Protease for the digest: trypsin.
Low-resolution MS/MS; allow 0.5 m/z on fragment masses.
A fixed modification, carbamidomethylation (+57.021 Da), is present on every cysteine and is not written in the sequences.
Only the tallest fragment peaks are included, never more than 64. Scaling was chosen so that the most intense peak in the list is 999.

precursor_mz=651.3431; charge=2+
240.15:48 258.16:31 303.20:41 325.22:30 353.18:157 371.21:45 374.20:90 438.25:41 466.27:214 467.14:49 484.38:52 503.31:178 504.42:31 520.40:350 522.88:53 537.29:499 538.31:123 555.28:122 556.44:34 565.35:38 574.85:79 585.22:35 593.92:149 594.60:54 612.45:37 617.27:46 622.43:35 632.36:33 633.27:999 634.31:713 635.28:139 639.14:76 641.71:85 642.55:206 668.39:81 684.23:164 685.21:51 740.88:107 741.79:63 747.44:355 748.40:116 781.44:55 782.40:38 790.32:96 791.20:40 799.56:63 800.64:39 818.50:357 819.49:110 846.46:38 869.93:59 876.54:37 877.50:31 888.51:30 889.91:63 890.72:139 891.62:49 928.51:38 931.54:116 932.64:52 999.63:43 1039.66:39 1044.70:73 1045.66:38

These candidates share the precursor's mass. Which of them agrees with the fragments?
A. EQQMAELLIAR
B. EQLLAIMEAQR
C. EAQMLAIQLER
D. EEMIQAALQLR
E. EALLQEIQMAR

It's B: EQLLAIMEAQR. Matched b and y ions per candidate: 4 for A, 18 for B, 0 for C, 2 for D and 5 for E.

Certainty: almost certain
Assignments:
  303.20 y2
  374.20 y3
  503.31 y4
  634.31 y5
  747.44 y6
  818.50 y7
  931.54 y8
  1044.70 y9
  522.88 y9++
  258.16 b2
  371.21 b3
  484.38 b4
  555.28 b5
  668.39 b6
  799.56 b7
  928.51 b8
  999.63 b9
  617.27 y5-NH3
  240.15 b2-H2O
  353.18 b3-H2O
  466.27 b4-H2O
  537.29 b5-H2O
  781.44 b7-H2O
  642.55 precursor-H2O++
  467.14 b4-H2O isotope
  504.42 y4 isotope
  556.44 b5 isotope
  635.28 y5 isotope
  748.40 y6 isotope
  800.64 b7 isotope
  819.49 y7 isotope
  932.64 y8 isotope
  1045.66 y9 isotope